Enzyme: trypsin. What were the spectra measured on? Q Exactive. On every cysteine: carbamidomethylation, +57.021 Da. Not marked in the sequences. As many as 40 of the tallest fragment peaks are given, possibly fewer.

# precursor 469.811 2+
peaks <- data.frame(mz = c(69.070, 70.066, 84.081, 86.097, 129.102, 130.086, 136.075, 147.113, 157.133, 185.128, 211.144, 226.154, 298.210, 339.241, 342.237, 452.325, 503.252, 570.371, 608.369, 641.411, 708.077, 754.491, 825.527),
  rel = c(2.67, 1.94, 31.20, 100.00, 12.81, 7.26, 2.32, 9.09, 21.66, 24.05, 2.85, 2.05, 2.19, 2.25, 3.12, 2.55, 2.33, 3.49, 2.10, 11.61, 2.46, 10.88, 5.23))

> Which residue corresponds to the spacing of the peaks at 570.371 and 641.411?
That is a gap of 71.040, so it matches alanine (A) (residue mass 71.037).

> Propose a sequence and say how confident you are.
IALAARPVK
Confidence: 99%
Other contenders: none close

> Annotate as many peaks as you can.
immonium P at 70.07; immonium K-NH3 at 84.08; immonium L/I at 86.10; y1-H2O at 129.10; y1-NH3 at 130.09; y1 at 147.11; a2 at 157.13; b2 at 185.13; b3 at 298.21; y5 at 570.37; y6 at 641.41; y7 at 754.49; y8 at 825.53

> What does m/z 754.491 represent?
The ion at m/z 754.491 is y7, corresponding to the last 7 residues (LAARPVK), charge 1+.

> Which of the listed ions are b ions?
b2 and b3.

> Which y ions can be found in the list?
y1, y5, y6, y7 and y8.

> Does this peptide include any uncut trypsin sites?
Zero.